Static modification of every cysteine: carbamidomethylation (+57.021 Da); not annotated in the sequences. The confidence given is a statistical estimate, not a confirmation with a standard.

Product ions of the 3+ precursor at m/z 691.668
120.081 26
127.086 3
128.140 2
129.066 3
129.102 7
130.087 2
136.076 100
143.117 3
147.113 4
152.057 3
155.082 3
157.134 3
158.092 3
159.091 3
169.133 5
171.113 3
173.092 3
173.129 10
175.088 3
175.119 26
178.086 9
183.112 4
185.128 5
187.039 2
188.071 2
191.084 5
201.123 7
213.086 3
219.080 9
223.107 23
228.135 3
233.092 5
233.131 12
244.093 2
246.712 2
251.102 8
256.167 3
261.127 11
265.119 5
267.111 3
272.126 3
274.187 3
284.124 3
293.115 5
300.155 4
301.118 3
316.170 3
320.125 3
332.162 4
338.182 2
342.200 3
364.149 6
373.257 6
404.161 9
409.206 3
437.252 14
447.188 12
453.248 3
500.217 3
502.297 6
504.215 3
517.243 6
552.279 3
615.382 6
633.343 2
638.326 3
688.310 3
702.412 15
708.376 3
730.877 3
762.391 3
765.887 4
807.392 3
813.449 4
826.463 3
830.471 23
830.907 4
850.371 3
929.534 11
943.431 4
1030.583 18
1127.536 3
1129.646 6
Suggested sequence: YSYEAALMALHDRDVYR - 99%
PTMs: none | Formula: C92H137N25O28S | Monoisotopic mass: 2071.9786 Da | Share of listed intensity explained: 37% | Bonds covered: 8 of 16 | Protein match: Formate acetyltransferase (pflB, B4EV98)
Fragment annotation:
136.076 → Imm-Y
158.092 → y1-NH3
175.119 → y1
223.107 → a2
233.092 → b2-H2O
251.102 → b2
256.167 → int(AAL)
272.126 → int(EAA)
316.170 → int(ALM)
338.182 → y2
364.149 → int(YEA)
437.252 → y3
552.279 → y4
638.326 → y10^2+
708.376 → y5
765.887 → y13^2+
943.431 → y7-NH3
Likely co-fragmented peptide: M(ox)AGQLGNEQVTVQSLEVVR [z=3] - b2 219.080, y2 274.187, y3 373.257, b4 404.161, y4 502.297, b5 517.243, y5 615.382, b7 688.310, y6 702.412, y7 830.471, y9 1030.583

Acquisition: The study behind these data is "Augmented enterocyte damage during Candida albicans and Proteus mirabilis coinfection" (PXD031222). Organisms in this study: Candida albicans and Proteus mirabilis HI4320. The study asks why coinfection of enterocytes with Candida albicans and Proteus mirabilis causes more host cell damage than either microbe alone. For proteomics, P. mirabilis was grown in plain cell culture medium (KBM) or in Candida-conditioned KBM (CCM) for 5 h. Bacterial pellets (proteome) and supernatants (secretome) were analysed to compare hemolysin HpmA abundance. Pellets were bead-beaten in SDS lysis buffer; supernatants were concentrated on C4 SPE. Proteins were reduced, alkylated, acetone-precipitated and digested with trypsin/LysC. Nano-LC on a 50 cm C18 column, positive ESI, Q Exactive HF data-dependent Top15 HCD, label-free. Experimental condition: strain: HI4320; medium: KBM cell culture medium; treatment: none (unconditioned medium); time: 5 h. Digestion enzyme: trypsin. The peptides were measured on Q Exactive HF.